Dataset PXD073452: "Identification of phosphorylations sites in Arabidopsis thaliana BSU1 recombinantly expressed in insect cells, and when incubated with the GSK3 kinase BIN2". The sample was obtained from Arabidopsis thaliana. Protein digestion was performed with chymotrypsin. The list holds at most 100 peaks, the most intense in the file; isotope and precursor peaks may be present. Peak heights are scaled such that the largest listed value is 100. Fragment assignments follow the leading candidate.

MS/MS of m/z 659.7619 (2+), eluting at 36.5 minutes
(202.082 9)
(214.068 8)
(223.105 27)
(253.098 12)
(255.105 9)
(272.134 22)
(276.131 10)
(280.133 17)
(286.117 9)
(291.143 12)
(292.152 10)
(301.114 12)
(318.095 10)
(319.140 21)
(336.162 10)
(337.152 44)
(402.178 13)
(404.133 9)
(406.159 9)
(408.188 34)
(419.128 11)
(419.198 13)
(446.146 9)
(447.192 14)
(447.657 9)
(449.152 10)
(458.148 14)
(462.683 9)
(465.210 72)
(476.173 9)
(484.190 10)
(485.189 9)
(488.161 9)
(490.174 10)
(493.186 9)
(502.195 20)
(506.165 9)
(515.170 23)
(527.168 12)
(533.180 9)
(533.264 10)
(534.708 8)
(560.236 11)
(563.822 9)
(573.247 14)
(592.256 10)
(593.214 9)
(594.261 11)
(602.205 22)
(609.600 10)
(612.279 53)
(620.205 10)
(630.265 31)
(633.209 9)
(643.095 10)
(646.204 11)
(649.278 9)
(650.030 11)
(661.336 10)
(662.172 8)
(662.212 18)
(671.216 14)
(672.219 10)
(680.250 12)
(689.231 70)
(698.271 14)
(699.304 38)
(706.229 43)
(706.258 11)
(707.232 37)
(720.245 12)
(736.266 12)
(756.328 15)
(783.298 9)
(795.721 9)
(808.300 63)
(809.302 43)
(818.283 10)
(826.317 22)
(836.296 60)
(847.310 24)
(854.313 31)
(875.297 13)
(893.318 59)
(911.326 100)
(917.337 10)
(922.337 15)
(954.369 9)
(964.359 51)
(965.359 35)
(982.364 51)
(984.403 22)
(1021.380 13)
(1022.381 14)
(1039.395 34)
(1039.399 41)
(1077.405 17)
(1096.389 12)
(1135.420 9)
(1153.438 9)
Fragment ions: {"223.11": "y_2 +GF", "280.13": "y_3 +G", "337.15": "y_4 +G", "408.19": "y_5 +A", "465.21": "y_6 +G", "612.28": "y_7 +F", "699.30": "y_8 +S", "756.33": "y_9 +G", "984.40": "y_13", "449.15": "b_5", "506.17": "b_6 +G", "620.21": "b_8 +GG", "854.31": "b_10 +SF", "911.33": "b_11 +G", "982.36": "b_12 +A", "1039.40": "b_13 +G", "1153.44": "b_15 +GG", "319.14": "y_4-H2O", "488.16": "b_6-H2O", "602.21": "b_8-H2O", "689.23": "b_9-H2O", "836.30": "b_10-H2O", "893.32": "b_11-H2O", "964.36": "b_12-H2O", "1021.38": "b_13-H2O", "1135.42": "b_15-H2O", "826.32": "a_10", "954.37": "a_12", "202.08": "internal-GGS", "965.36": "b_12-H2O M+1", "1022.38": "b_13-H2O M+1"}
Leading candidate: SSC[Carbamidomethyl]GGGGGSFGAGGGF - 99%
PTMs: carbamidomethylation on C3
Formula: C53H75N17O21S
Calculated monoisotopic mass: 1317.5044 Da
Share of listed intensity explained: 50%
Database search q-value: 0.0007